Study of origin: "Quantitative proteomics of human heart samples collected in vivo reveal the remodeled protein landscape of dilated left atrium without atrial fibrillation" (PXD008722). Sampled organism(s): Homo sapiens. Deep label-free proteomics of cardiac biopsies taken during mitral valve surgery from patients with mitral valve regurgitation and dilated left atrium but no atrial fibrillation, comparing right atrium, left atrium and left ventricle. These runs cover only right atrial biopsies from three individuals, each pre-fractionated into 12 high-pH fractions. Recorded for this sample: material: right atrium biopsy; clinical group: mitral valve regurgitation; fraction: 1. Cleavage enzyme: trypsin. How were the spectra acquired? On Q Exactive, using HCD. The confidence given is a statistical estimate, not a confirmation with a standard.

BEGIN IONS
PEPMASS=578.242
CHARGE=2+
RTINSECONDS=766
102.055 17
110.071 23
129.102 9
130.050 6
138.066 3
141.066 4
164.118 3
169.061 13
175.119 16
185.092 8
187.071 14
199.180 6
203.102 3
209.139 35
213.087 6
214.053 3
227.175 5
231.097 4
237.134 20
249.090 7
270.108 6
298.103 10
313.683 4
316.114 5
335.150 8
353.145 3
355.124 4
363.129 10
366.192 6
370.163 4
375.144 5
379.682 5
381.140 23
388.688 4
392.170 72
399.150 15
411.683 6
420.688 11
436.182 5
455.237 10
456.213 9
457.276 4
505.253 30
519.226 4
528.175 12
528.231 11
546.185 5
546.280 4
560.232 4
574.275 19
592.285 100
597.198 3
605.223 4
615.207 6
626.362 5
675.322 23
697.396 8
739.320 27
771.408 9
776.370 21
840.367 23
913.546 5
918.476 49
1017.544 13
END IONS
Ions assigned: y1+ = 175.119, y2+ = 335.150, y3+ = 392.170, y4+ = 505.253, y5+ = 592.285, y6+ = 739.320, y6++ = 370.163, y7+ = 840.367, y7++ = 420.688, b2+ = 187.071, b3+ = 316.114, y3-NH3+ = 375.144, y5-H2O+ = 574.275, y6-CH4SO+ = 675.322, y7-CH4SO+ = 776.370, y7-CH4SO++ = 388.688, y7-H2O++ = 411.683, b2-H2O+ = 169.061, b3-H2O+ = 298.103, b4-H2O+ = 399.150, b5-H2O+ = 546.185, a1+ = 102.055, internal-ET-CO = 203.102, internal-ET-H2O = 213.087, internal-ET = 231.097, internal-TM(ox) = 249.090
Proposed sequence: EGETM(ox)SLGC(cam)R - 0.99
Chemical formula: C43H74N14O19S2; Calculated mass: 1154.4696 Da; Explained intensity: 57%; Bonds covered: 8 of 9; Source protein: Myomesin-1 (MYOM1, P52179); Protein positions: 418-427; Species: Homo sapiens